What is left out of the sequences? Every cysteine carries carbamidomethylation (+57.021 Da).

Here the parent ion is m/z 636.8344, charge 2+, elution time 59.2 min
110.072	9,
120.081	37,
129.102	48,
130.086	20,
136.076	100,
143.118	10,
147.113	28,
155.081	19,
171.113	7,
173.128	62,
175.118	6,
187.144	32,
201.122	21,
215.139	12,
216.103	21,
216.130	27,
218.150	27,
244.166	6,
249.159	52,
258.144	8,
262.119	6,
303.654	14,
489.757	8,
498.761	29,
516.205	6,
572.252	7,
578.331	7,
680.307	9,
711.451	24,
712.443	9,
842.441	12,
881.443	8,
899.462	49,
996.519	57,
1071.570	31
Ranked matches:
* LYPGTYNFVAK, 0.99
Mods: none
Formula: C62H89N13O16
Monoisotopic mass: 1271.6550 Da
Bonds covered: 6 of 10
Protein: TcaA 4th domain-containing protein (IGS65_005415, A0AAX1JZY9)
Annotation:
| m/z | ion |
|---|---|
| 120.081 | Imm-F |
| 129.102 | y1-H2O |
| 130.086 | y1-NH3 |
| 136.076 | Imm-Y |
| 143.118 | VA-CO internal |
| 147.113 | y1 |
| 155.081 | PG internal |
| 171.113 | VA internal |
| 201.122 | y2-NH3 |
| 218.150 | y2 |
| 249.159 | a2 |
| 262.119 | NF internal |
| 489.757 | y9-H2O++ |
| 498.761 | y9++ |
| 578.331 | y5 |
| 680.307 | PGTYNF internal |
| 842.441 | y7 |
| 899.462 | y8 |
| 996.519 | y9 |

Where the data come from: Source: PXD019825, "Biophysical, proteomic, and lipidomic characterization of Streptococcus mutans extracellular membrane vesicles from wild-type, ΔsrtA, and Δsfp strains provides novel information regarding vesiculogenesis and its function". Sample origin: Streptococcus mutans serotype C. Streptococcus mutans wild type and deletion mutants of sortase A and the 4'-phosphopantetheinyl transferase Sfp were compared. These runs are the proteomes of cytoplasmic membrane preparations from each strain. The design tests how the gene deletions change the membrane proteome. Sample details: material: cytoplasmic membrane; medium: Terleckyj defined medium; genotype: srtA deletion. The protein sample was treated with trypsin for digestion. Acquisition instrument: Q Exactive HF.